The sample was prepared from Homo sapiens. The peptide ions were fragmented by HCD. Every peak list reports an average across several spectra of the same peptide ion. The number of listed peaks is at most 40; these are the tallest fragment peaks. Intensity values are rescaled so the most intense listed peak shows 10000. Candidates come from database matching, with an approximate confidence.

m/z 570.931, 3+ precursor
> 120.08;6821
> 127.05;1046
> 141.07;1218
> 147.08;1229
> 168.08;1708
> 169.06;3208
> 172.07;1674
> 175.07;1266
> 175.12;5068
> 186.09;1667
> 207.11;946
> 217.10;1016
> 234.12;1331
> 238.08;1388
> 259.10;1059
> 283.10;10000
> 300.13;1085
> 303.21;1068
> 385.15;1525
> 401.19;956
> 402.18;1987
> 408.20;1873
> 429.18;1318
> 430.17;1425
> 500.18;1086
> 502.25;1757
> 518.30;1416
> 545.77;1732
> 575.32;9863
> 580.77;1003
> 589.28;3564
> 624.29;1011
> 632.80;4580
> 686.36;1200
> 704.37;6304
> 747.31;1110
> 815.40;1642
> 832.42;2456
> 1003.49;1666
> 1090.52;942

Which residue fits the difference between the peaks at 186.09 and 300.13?
Gap of 114.04 observed, consistent with residue mass 114.04 for asparagine (N).

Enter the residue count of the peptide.
Residues: 16.

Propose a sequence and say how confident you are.
QGNFSSSGNQEGSQKR (confidence 99%)

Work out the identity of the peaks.
imm(F) = 120.08, internal SS-CO = 147.08, b2-H2O = 168.08, b2-NH3 = 169.06, internal GN = 172.07, internal SS = 175.07, y1 = 175.12, b2 = 186.09, internal SGN = 259.10, b3-NH3 = 283.10, b3 = 300.13, y2 = 303.21, y7-NH3++ = 408.20, b4-H2O = 429.18, b4-NH3 = 430.17, y9++ = 502.25, y4 = 518.30, y10++ = 545.77, y5 = 575.32, y11-NH3++ = 580.77, y11++ = 589.28, y12-NH3++ = 624.29, y12++ = 632.80, y6-H2O = 686.36, y6 = 704.37, b8-H2O = 747.31, y7-NH3 = 815.40, y7 = 832.42, y9 = 1003.49, y10 = 1090.52

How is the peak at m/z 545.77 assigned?
mz=545.77; ion=y10++; description=the last 10 residues (SGNQEGSQKR), charge 2+